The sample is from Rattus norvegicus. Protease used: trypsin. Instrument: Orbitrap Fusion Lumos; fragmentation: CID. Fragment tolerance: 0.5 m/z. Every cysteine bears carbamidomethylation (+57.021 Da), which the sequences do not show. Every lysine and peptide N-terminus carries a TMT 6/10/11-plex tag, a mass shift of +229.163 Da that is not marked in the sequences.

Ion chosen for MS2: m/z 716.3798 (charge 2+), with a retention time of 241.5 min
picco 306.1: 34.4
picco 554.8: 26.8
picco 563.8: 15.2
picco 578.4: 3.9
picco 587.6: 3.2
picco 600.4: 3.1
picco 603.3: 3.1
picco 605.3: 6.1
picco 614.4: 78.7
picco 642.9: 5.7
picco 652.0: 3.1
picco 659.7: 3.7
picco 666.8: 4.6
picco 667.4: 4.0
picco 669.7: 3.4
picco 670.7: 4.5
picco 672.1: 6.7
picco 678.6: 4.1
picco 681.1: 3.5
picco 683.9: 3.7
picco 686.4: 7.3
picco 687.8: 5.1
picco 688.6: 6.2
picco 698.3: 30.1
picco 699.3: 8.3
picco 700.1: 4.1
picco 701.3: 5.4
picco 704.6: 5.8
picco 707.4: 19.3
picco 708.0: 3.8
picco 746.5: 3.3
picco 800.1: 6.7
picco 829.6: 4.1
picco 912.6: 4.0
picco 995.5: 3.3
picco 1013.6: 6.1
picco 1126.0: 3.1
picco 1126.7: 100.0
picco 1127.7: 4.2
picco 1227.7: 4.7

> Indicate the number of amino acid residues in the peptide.
Residues: 10.

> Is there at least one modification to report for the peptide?
None to report.

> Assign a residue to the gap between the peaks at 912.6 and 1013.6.
Measured gap 101.0 versus residue mass 101.0: a match to threonine (T).

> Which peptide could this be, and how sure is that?
LDIDPETITW (prob. 99%)

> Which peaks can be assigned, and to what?
y2 306.1, b4 686.4, prec-H2O^2+ 707.4, y6 746.5, b6 912.6, b7-H2O 995.5, b7 1013.6, b8 1126.7, b8 isotope 1127.7, b9 1227.7

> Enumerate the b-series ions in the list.
b4, b6, b7, b8 and b9.

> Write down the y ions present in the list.
y2 and y6.

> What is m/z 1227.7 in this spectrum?
m/z 1227.7 is assigned as b9, that is, the first 9 residues (LDIDPETIT), charge 1+.